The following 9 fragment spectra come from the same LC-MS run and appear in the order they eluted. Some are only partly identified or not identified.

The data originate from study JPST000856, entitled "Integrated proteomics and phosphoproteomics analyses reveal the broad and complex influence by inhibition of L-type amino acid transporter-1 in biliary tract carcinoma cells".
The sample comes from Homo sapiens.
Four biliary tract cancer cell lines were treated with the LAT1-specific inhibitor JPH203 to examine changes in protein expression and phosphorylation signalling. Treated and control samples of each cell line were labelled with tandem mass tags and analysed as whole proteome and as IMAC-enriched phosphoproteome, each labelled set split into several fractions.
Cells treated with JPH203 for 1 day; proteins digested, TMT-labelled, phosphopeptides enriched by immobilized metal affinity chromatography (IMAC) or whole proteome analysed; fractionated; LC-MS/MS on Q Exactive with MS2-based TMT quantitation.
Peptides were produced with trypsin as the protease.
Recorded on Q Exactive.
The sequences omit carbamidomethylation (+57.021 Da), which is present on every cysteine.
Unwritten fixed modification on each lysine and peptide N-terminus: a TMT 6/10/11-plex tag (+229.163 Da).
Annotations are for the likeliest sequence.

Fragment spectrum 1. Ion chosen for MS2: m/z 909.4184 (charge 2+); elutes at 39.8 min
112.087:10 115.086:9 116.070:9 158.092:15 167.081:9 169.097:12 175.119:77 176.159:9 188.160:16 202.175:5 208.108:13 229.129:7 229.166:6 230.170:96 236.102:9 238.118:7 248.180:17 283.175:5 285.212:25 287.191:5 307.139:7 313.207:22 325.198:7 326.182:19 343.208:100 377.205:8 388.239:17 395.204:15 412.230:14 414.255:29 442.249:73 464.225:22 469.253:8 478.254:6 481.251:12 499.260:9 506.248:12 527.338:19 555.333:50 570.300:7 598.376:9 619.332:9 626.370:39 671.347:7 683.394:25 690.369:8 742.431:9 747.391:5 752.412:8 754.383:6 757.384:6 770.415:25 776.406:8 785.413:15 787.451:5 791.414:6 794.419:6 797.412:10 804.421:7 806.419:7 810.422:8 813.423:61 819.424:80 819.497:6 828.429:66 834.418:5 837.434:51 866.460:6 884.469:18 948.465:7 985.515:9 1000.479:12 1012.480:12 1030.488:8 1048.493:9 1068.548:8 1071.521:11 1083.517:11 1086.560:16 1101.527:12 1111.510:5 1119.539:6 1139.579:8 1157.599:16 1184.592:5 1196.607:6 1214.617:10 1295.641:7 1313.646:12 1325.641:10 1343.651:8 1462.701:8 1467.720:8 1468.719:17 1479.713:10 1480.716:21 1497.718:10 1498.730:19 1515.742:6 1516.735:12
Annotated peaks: 175.12 (y1 +R) | 343.21 (y3 +PA) | 377.21 (b1 +M[Oxidation]) | 506.25 (b2 +E) | 619.33 (b3 +L) | 690.37 (b4 +A) | 747.39 (b5 +G) | 834.42 (b6 +S) | 948.47 (b7 +N) | 158.09 (y1-NH3) | 229.13 (y2-NH3) | 325.20 (y3-H2O) | 326.18 (y3-NH3) | 412.23 (y4-H3PO4) | 499.26 (y5-H3PO4) | 570.30 (y6-H3PO4) | 671.35 (y7-H3PO4) | 1030.49 (y11-H3PO4) | 1101.53 (y12-H3PO4) | 1214.62 (y13-H3PO4) | 1343.65 (y14-H3PO4) | 442.25 (b2-CH4SO) | 555.33 (b3-CH4SO) | 626.37 (b4-CH4SO) | 683.39 (b5-CH4SO) | 884.47 (b7-CH4SO) | 985.52 (b8-CH4SO) | 1086.56 (b9-CH4SO) | 1157.60 (b10-CH4SO) | 478.25 (a2) | 112.09 (imm R-NH3) | 230.17 (intact tag)
Likeliest peptide: M[Oxidation]ELAGSNTTASS[Phospho]PAR (prob. 0.98)

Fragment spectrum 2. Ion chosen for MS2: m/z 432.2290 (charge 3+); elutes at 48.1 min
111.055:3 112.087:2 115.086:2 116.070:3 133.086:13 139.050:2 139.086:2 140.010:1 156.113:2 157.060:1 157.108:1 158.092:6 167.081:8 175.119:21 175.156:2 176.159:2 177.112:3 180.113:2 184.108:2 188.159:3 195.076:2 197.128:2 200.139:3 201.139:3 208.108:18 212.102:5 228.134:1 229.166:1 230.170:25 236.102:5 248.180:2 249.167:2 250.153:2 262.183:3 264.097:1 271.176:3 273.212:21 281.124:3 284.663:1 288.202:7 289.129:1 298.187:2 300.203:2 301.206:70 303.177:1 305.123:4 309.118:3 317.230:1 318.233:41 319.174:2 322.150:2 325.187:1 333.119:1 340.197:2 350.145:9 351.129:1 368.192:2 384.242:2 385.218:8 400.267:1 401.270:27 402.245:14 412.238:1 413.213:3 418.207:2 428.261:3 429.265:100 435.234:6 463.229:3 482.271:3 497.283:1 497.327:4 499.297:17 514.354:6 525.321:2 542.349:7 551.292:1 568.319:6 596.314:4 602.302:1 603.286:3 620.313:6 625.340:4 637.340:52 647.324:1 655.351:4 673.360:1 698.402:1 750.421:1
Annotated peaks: 175.12 (y1 +R) | 288.20 (y2 +L) | 402.25 (y3 +N) | 499.30 (y4 +P) | 250.15 (y4++) | 301.21 (b1 +A) | 429.27 (b2 +Q) | 542.35 (b3 +I) | 157.11 (y1-H2O) | 158.09 (y1-NH3) | 271.18 (y2-NH3) | 385.22 (y3-NH3) | 482.27 (y4-NH3) | 568.32 (y5-H3PO4) | 284.66 (y5-H3PO4++) | 655.35 (y6-H3PO4) | 412.24 (b2-NH3) | 525.32 (b3-NH3) | 698.40 (b5-H3PO4) | 273.21 (a1) | 401.27 (a2) | 514.35 (a3) | 184.11 (PN-CO internal) | 200.14 (NL-CO internal) | 212.10 (PN internal) | 228.13 (NL internal) | 325.19 (PNL internal) | 112.09 (imm R-NH3) | 230.17 (intact tag)
Likeliest peptide: AQISS[Phospho]PNLR (prob. 0.95)

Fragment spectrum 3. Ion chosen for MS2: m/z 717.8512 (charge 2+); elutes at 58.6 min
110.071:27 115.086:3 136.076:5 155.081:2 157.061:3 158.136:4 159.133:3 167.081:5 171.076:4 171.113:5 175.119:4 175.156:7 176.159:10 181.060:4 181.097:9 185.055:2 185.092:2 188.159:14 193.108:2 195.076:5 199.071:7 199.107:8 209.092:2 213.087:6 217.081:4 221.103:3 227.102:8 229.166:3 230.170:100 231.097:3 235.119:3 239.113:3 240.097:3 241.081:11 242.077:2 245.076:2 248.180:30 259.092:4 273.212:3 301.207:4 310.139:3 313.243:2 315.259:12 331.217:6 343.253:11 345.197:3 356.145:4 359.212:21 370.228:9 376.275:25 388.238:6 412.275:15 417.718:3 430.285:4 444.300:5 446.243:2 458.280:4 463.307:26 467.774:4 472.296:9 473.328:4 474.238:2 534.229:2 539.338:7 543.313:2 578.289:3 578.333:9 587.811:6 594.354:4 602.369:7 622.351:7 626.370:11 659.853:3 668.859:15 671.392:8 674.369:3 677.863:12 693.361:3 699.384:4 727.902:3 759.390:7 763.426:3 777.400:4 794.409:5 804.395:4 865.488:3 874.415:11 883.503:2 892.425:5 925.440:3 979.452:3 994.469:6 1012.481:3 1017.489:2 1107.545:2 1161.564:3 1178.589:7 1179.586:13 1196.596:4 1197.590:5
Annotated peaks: 376.28 (y1 +K) | 463.31 (y2 +S) | 578.33 (y3 +D) | 693.36 (y4 +D) | 794.41 (y5 +T) | 925.44 (y6 +M) | 343.25 (b1 +L) | 994.47 (y7-H3PO4) | 412.28 (b2-H3PO4) | 543.31 (b3-H3PO4) | 759.39 (b5-H3PO4) | 874.42 (b6-H3PO4) | 315.26 (a1) | 668.86 (precursor-H3PO4++) | 230.17 (intact tag)
Likeliest peptide: LS[Phospho]MTDDSK (prob. 0.95)

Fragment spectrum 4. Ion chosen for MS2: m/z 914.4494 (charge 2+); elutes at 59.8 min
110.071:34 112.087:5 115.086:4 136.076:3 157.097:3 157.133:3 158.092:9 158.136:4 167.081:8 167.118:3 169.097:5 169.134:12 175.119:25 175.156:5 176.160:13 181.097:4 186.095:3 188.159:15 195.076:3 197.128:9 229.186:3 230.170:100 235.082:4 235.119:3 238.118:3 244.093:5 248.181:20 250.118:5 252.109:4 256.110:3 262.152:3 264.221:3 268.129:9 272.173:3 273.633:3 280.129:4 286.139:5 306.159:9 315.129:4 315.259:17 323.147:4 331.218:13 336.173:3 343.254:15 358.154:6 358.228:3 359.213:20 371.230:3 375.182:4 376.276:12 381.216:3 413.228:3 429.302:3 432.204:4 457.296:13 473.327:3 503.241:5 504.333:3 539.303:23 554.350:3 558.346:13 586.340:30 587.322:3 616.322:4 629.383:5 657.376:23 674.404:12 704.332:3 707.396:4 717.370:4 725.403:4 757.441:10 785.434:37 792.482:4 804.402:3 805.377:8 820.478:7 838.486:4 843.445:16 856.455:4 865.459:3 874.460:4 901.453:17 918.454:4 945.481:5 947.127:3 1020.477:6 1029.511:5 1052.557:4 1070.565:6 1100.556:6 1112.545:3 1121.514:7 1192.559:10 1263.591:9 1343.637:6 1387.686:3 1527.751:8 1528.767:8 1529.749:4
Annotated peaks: 175.12 (y1 +R) | 306.16 (y2 +M) | 343.25 (b1 +L) | 457.30 (b2 +N) | 586.34 (b3 +E) | 657.38 (b4 +A) | 785.43 (b5 +Q) | 1070.57 (b8 +PST) | 158.09 (y1-NH3) | 375.18 (y3-H3PO4) | 945.48 (y9-H3PO4) | 1052.56 (b8-H2O) | 315.26 (a1) | 429.30 (a2) | 558.35 (a3) | 629.38 (a4) | 757.44 (a5) | 865.46 (precursor-H3PO4++) | 268.13 (PST-H2O internal) | 286.14 (PST internal) | 315.13 (NEA internal) | 112.09 (imm R-NH3) | 230.17 (intact tag)
Likeliest peptide: LNEAQPSTIATS[Phospho]MR (prob. 0.80) or LNEAQPSTIAT[Phospho]SMR (prob. 0.15)
The fragments leave the site open.

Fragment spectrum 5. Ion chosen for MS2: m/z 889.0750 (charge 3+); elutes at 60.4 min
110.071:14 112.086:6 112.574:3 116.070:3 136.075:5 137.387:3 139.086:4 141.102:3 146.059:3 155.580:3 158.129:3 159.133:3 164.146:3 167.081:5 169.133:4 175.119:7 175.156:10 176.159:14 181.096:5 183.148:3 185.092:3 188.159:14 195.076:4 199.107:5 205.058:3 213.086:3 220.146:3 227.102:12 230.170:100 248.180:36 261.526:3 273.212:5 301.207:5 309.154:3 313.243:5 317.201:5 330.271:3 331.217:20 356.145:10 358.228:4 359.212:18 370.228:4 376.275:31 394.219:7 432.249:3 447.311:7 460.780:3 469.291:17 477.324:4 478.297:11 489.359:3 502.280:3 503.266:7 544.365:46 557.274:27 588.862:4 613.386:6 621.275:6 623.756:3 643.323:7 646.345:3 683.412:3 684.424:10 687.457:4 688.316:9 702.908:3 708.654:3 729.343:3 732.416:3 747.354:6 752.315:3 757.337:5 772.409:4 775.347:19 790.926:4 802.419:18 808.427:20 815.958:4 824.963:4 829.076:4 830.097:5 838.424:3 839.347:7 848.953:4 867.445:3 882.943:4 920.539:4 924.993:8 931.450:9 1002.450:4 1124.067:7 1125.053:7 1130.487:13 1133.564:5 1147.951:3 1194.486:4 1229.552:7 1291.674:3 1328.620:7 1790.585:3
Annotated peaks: 376.28 (y1 +K) | 447.31 (y2 +A) | 544.37 (y3 +P) | 359.21 (b1 +E) | 621.28 (b3 +M[Oxidation]D) | 752.32 (b4 +M) | 839.35 (b5 +S) | 1194.49 (b8 +PEE) | 613.39 (y4-H3PO4) | 684.42 (y5-H3PO4) | 469.29 (y7-H3PO4++) | 557.27 (b3-CH4SO) | 688.32 (b4-CH4SO) | 775.35 (b5-CH4SO) | 1130.49 (b8-CH4SO) | 1229.55 (b9-CH4SO) | 1328.62 (b10-CH4SO) | 331.22 (a1) | 356.15 (PEE internal) | 112.09 (imm R-NH3) | 230.17 (intact tag)
Likeliest peptide: EM[Oxidation]DMSPEEVVAS[Phospho]PRAS[Phospho]PAK (prob. 0.90)

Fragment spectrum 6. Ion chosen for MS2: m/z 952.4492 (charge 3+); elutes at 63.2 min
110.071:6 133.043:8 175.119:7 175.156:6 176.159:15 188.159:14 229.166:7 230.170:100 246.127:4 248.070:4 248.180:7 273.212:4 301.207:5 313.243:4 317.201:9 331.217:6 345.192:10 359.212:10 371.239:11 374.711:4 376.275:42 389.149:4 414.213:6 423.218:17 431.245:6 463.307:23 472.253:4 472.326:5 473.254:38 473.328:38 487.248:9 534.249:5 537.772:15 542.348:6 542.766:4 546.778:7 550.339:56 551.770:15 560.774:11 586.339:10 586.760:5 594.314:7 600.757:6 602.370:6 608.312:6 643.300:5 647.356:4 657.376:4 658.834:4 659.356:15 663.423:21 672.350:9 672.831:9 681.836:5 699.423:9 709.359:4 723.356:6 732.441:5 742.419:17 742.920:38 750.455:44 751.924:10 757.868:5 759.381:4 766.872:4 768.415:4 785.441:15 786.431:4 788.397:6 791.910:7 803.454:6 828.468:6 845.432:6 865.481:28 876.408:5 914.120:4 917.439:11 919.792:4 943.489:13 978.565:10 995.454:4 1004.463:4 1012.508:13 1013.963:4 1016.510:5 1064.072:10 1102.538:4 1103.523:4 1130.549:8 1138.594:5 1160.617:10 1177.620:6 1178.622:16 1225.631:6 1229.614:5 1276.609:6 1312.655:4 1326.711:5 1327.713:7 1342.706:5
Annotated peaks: 376.28 (y1 +K) | 463.31 (y2 +S) | 550.34 (y3 +S) | 663.42 (y4 +L) | 750.46 (y5 +S) | 865.48 (y6 +D) | 978.57 (y7 +L) | 1138.59 (y8 +C) | 1225.63 (y9 +S) | 1312.66 (y10 +S) | 359.21 (b1 +E) | 345.19 (b4++ +SSR) | 600.76 (b8++) | 732.44 (y5-H2O) | 672.35 (b4-NH3) | 759.38 (b5-NH3) | 845.43 (b6-H3PO4) | 423.22 (b6-H3PO4++) | 487.25 (b7-H3PO4++) | 1102.54 (b8-H3PO4) | 551.77 (b8-H3PO4++) | 608.31 (b9-H3PO4++) | 672.83 (b10-H3PO4++) | 723.36 (b11-H3PO4++) | 766.87 (b12-H3PO4++) | 1004.46 (b16-H3PO4++) | 331.22 (a1) | 919.79 (precursor-H3PO4+++) | 389.15 (CLD internal) | 133.04 (imm C(cam)) | 230.17 (intact tag)
Likeliest peptide: ESSRSS[Phospho]QEIETSSCLDSLSSK (prob. 0.85) or ESSRS[Phospho]SQEIETSSCLDSLSSK (prob. 0.10)
The fragments leave the site open.

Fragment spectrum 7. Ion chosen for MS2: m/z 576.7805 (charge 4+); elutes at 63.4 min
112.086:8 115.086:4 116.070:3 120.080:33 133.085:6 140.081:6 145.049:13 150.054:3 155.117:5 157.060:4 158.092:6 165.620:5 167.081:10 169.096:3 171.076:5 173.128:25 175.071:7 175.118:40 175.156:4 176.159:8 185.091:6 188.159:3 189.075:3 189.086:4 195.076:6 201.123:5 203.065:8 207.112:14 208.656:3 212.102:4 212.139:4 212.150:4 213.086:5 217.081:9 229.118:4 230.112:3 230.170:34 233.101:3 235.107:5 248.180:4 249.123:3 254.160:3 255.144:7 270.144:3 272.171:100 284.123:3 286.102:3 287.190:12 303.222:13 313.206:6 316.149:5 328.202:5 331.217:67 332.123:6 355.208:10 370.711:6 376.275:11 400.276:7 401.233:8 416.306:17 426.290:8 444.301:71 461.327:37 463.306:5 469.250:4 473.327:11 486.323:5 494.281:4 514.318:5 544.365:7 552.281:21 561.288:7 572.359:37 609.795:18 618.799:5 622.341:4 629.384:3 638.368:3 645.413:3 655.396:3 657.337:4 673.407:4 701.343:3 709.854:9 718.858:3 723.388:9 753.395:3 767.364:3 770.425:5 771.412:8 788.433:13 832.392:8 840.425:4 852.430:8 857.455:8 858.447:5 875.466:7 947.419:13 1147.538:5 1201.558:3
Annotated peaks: 175.12 (y1 +R) | 272.17 (y2 +P) | 331.22 (b1 +T) | 444.30 (b2 +L) | 572.36 (b3 +Q) | 673.41 (b4 +T) | 788.43 (b5 +D) | 875.47 (b6 +S) | 158.09 (y1-NH3) | 254.16 (y2-H2O) | 255.14 (y2-NH3) | 355.21 (y3-H3PO4) | 370.71 (y6-H3PO4++) | 609.80 (y10-H3PO4++) | 709.85 (y12-H3PO4++) | 767.36 (y13-H3PO4++) | 426.29 (b2-H2O) | 655.40 (b4-H2O) | 770.43 (b5-H2O) | 771.41 (b5-NH3) | 857.46 (b6-H2O) | 303.22 (a1) | 416.31 (a2) | 544.37 (a3) | 645.41 (a4) | 552.28 (precursor-H3PO4++++) | 173.13 (SI-CO internal) | 175.07 (DS-CO internal) | 189.09 (TD-CO internal) | 201.12 (SI internal) | 203.07 (DS internal) | 207.11 (SF-CO internal) | 212.10 (QT-H2O internal) | 217.08 (TD internal) | 229.12 (ID internal) | 230.11 (QT internal) | 235.11 (SF internal) | 316.15 (DSI internal) | 112.09 (imm R-NH3) | 120.08 (imm F) | 230.17 (intact tag)
Likeliest peptide: TLQTDSIDSFETQRT[Phospho]PR (prob. 0.98)

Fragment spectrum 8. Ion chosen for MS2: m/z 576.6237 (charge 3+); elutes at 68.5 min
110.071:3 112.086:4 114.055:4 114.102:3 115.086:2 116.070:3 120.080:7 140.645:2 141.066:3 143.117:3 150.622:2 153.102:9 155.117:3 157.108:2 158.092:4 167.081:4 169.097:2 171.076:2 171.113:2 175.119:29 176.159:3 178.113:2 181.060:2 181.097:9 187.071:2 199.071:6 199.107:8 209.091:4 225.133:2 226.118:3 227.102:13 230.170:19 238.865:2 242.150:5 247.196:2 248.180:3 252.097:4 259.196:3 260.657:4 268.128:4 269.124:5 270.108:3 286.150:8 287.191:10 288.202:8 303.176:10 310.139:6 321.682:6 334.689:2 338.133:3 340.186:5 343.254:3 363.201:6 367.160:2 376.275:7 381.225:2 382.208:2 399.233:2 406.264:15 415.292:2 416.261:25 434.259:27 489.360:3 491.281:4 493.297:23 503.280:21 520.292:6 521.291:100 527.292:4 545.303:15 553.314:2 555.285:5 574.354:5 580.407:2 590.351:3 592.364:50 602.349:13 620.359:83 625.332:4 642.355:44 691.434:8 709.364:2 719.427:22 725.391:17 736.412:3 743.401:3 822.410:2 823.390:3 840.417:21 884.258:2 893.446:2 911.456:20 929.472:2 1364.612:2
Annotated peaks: 175.12 (y1 +R) | 303.18 (y2 +Q) | 416.26 (y3 +L) | 545.30 (y4 +E) | 642.36 (y5 +P) | 321.68 (y5++) | 287.19 (b1 +G) | 434.26 (b2 +F) | 521.29 (b3 +S) | 620.36 (b4 +V) | 719.43 (b5 +V) | 157.11 (y1-H2O) | 158.09 (y1-NH3) | 286.15 (y2-NH3) | 399.23 (y3-NH3) | 527.29 (y4-H2O) | 625.33 (y5-NH3) | 725.39 (y6-H3PO4) | 363.20 (y6-H3PO4++) | 840.42 (y7-H3PO4) | 911.46 (y8-H3PO4) | 503.28 (b3-H2O) | 602.35 (b4-H2O) | 259.20 (a1) | 406.26 (a2) | 493.30 (a3) | 592.36 (a4) | 691.43 (a5) | 143.12 (VA-CO internal) | 171.11 (VA internal) | 187.07 (AD internal) | 199.11 (PE-CO internal) | 209.09 (PE-H2O internal) | 227.10 (PE internal) | 242.15 (LQ internal) | 340.19 (PEL internal) | 112.09 (imm R-NH3) | 120.08 (imm F) | 230.17 (intact tag)
Likeliest peptide: GFSVVADT[Phospho]PELQR (prob. 0.99)

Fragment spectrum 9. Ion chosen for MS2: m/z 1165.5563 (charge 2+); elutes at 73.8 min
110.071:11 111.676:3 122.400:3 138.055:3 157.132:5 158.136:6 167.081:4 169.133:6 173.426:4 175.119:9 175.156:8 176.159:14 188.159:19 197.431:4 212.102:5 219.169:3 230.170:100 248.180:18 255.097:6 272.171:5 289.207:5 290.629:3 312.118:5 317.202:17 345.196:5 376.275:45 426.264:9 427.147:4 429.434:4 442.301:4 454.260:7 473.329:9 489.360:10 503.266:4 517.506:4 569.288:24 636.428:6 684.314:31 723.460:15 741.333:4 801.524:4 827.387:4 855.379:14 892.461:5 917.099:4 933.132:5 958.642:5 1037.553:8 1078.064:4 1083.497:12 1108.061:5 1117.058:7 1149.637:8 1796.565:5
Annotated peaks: 376.28 (y1 +K) | 489.36 (y2 +L) | 636.43 (y3 +F) | 723.46 (y4 +S) | 317.20 (b1 +S) | 454.26 (b2 +H) | 569.29 (b3 +D) | 684.31 (b4 +D) | 741.33 (b5 +G) | 855.38 (b6 +N) | 1083.50 (b8 +ID) | 1149.64 (y8-H3PO4) | 289.21 (a1) | 426.26 (a2) | 827.39 (a6) | 110.07 (imm H) | 230.17 (intact tag)
Likeliest peptide: SHDDGNIDLES[Phospho]DSFLK (prob. 0.99)